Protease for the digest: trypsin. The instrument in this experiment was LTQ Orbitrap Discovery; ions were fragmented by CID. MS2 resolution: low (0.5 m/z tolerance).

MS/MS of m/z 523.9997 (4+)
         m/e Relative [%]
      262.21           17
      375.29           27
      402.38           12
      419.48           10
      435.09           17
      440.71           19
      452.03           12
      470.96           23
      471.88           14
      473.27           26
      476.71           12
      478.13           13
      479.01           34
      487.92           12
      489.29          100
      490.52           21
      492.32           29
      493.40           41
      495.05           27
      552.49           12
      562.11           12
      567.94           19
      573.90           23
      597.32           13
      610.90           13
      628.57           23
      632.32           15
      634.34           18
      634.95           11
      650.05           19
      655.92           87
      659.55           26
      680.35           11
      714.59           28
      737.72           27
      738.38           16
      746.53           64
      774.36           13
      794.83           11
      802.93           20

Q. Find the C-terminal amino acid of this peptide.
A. Residue: arginine (R).

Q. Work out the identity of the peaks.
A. 262.21 y2 | 375.29 y3 | 489.29 y4 | 659.55 y6 | 774.36 y7 | 680.35 y12^2 | 655.92 y17^3 | 597.32 b5 | 479.01 b12^3 | 746.53 b13^2 | 802.93 b14^2

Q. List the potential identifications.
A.
- KAIM(+15.99)HHEGHM(+15.99)DDGLNLSR: firm, 99%

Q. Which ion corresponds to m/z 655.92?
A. That's y17^3 at m/z 655.92, in other words the last 17 residues (AIMHHEGHMDDGLNLSR), charge 3+.